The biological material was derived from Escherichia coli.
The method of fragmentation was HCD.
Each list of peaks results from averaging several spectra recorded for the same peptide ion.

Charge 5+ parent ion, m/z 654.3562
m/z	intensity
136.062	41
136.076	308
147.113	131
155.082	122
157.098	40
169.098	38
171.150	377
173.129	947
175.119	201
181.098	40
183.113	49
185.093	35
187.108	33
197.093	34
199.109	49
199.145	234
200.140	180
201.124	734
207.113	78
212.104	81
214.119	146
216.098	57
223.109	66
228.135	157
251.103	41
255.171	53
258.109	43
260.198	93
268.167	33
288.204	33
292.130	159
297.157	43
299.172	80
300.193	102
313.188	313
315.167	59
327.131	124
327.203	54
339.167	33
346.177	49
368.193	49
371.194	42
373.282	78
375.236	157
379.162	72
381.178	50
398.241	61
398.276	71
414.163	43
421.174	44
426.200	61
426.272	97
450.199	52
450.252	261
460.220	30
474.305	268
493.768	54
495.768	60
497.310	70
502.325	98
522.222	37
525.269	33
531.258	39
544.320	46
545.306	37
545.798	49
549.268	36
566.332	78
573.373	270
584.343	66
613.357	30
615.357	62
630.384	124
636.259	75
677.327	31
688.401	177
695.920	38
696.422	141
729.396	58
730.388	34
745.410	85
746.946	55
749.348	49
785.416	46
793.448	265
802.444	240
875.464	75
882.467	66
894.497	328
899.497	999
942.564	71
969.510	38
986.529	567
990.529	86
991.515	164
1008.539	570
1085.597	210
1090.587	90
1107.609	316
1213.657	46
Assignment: LVSHKAIMVN(deam)GRVVN(deam)IASYQVSPNDVVSIR
Conf.: probable, 90%
PTMs: deamidation on N10 and deamidation on N15 | Formula: C143H239N41O44S | Explained intensity: 37% | Cleavages seen: 12 of 29 | Residues whose order the peaks leave open: L1-S3, H4-Y19
Fragment ions: y1 175.119, y2 288.204, y3 375.236, y4 474.305, y5 573.373, y6 688.401, y7 802.444, y8 899.497, y8++ 450.252, y9 986.529, y9++ 493.768, y10 1085.597, y11 1213.657, b3 300.193, y7-NH3 785.416, y8-NH3 882.467, y9-NH3 969.510, b17-NH3++ 894.497, internal QVS-H2O 297.157, internal QVS 315.167, internal PND 327.131, internal SYQ 379.162, internal SPND 414.163, internal PNDV 426.200, internal ASYQ 450.199, internal PNDVV 525.269, Y immonium 136.076